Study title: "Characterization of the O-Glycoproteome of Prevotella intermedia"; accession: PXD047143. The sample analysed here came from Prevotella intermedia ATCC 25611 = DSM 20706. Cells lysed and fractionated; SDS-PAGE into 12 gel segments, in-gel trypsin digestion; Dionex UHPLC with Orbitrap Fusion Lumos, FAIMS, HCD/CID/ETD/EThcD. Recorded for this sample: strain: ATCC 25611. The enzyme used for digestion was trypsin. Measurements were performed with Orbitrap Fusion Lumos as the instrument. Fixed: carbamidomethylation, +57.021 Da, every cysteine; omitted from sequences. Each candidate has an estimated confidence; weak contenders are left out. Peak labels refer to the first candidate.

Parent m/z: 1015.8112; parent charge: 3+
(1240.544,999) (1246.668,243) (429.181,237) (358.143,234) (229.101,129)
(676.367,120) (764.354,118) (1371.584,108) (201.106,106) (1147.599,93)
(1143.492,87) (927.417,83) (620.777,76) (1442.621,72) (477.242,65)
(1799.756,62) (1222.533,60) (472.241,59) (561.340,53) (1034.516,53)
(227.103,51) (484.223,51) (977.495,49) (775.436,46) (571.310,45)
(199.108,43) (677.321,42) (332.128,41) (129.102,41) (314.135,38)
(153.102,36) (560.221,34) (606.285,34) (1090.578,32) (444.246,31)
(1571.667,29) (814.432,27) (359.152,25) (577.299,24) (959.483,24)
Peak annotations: 477.242 -> y4 | 606.285 -> y5 | 677.321 -> y6 | 764.354 -> y7 | 927.417 -> y8 | 1143.492 -> y10 | 1240.544 -> y11 | 620.777 -> y11++ | 1371.584 -> y12 | 1442.621 -> y13 | 1571.667 -> y14 | 1799.756 -> y16 | 472.241 -> b5 | 571.310 -> b6 | 814.432 -> b8 | 977.495 -> b9 | 1034.516 -> b10 | 1147.599 -> b11 | 1246.668 -> b12 | 1222.533 -> y11-H2O | 959.483 -> b9-H2O | 129.102 -> a2 | 444.246 -> a5 | 199.108 -> internal PE-CO | 201.106 -> internal PM-CO | 227.103 -> internal PE | 229.101 -> internal PM | 314.135 -> internal PES | 332.128 -> internal MEA | 358.143 -> internal PME | 429.181 -> internal PMEA | 560.221 -> internal PMEAM
Call: GVSDLVDKYGLVPMEAMPESYSAENTSR
P(correct): 0.99
PTMs: none
Error: +0.4 ppm
Share of listed intensity explained: 90%
Cleavages seen: 17 of 27
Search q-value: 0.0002
Order taken from the database: G1-L5, D7-K8, P13-M14, E19-S20, N25-R28